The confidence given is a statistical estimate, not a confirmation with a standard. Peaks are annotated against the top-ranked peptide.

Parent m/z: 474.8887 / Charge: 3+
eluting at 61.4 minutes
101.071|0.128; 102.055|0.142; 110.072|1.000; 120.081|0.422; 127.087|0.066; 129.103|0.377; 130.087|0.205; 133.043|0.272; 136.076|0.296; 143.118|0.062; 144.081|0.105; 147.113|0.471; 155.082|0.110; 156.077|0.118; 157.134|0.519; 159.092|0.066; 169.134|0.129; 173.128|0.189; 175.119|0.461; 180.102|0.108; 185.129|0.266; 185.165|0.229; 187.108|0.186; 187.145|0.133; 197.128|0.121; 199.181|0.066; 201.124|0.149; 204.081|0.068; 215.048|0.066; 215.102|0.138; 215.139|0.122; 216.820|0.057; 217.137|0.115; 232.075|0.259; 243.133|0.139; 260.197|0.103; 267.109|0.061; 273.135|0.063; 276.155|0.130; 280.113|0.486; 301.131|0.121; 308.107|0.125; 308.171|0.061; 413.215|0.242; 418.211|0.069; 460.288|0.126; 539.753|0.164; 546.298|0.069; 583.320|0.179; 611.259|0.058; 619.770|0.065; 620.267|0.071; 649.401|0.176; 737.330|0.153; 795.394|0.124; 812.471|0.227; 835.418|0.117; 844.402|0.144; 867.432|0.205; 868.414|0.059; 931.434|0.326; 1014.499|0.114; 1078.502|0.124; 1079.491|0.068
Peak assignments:
m/z 110.072: imm(H)
m/z 157.134: a2
m/z 147.113: y1
m/z 120.081: imm(F)
m/z 129.103: y1-H2O
m/z 931.434: y8
m/z 133.043: imm(C(cam))
m/z 185.129: b2
m/z 413.215: y3
m/z 867.432: y8-CH4SO
m/z 130.087: y1-NH3
m/z 583.320: y5
m/z 539.753: y9++
m/z 844.402: y7
m/z 102.055: imm(E)
m/z 276.155: y2
m/z 1078.502: y9
m/z 1014.499: y9-CH4SO
m/z 620.267: y10++ isotope
m/z 619.770: y10++
m/z 308.171: int(GLH)
m/z 611.259: y10-NH3++
Peptide matches:
1. IAC(cam)FSNM(ox)GLHEK (almost certain)
Mods: carbamidomethylation on C3 and oxidation on M7; Matched intensity: 49%; Bond coverage: 8 of 11; Source protein: Zinc finger CCCH-type containing 7A (ZC3H7A, A0A8V0ZLR8); Protein positions: 96-107; Protein's organism: Gallus gallus; Neutral mass: 1421.644 Da; Stretches of unproven order: I1-A2, N6-M7, G8-L9

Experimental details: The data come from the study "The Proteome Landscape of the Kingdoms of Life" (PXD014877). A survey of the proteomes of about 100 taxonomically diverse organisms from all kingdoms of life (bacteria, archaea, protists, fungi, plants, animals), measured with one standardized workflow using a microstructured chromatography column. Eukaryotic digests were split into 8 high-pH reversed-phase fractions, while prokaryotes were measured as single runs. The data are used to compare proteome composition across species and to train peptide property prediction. Experimental condition: organism: Gallus gallus; fraction: high-pH fraction 7. Protease for the digest: trypsin. Precursors were fragmented using HCD; instrument: Q Exactive.